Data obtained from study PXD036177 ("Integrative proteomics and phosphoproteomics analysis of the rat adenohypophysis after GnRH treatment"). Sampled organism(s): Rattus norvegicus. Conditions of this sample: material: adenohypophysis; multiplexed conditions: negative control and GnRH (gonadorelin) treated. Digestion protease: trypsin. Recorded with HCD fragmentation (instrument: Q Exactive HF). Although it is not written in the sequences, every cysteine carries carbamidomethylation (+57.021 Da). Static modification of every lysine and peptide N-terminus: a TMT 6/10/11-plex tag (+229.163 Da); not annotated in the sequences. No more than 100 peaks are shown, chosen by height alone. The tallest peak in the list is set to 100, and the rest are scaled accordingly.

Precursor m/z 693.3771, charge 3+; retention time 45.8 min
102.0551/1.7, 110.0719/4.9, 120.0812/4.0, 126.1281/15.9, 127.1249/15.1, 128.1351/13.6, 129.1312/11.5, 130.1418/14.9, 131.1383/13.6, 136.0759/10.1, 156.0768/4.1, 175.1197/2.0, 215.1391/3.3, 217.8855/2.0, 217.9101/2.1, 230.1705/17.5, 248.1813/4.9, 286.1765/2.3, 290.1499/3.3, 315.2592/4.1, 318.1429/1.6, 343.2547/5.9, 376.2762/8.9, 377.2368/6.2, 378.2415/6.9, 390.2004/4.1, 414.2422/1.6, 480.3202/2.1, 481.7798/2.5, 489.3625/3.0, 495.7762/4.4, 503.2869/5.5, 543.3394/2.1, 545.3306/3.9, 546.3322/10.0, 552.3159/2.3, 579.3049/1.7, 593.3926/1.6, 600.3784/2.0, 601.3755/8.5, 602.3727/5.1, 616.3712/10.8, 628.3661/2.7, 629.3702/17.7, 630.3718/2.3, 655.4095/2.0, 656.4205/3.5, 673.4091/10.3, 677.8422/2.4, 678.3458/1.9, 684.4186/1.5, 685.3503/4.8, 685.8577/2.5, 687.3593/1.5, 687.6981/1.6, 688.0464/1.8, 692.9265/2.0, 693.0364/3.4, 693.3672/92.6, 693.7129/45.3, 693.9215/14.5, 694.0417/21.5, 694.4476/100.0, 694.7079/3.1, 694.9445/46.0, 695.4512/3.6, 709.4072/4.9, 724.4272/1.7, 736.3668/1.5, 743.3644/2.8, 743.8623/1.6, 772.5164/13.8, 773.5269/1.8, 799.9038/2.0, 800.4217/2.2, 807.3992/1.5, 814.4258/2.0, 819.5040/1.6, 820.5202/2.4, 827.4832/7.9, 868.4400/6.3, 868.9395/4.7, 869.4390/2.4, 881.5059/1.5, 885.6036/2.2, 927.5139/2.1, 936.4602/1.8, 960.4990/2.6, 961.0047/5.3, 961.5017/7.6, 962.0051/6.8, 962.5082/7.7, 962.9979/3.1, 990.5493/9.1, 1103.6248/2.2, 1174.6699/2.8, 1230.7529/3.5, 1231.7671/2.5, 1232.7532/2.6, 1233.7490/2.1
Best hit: not identified
Measured neutral mass: 2077.109 Da